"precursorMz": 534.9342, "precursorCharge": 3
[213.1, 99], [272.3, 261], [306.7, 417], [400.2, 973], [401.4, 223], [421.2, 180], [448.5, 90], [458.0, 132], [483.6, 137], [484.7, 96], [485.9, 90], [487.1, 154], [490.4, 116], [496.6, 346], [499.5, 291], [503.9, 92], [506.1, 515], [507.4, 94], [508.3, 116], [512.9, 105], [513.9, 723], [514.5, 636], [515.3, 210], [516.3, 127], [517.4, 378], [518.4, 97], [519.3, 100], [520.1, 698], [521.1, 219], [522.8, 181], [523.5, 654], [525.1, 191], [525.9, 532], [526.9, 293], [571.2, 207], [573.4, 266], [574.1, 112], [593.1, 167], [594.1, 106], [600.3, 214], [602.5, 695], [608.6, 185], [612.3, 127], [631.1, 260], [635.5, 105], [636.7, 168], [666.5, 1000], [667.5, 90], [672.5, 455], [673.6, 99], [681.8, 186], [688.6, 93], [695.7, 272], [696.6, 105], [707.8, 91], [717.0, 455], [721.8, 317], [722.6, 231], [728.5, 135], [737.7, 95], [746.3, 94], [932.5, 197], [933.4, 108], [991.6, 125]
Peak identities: 400.2 y3 | 612.3 y5 | 306.7 y5++ | 573.4 y9++ | 631.1 y10++ | 666.5 y11++ | 717.0 y12++ | 272.3 b2 | 991.6 b8 | 496.6 b8++ | 602.5 b10++ | 401.4 y3 iso1
First choice: (cam)-LTADFRDDPDPRK, more likely than not

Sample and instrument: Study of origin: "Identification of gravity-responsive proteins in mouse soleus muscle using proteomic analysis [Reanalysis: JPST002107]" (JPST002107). Sample origin: Mus musculus. Sample conditions: strain: C57BL/6J; material: soleus muscle; treatment: hypergravity. The proteins were cleaved with trypsin. Acquisition instrument: LTQ Orbitrap Elite. Fragment masses are of low resolution, good to about 0.5 m/z.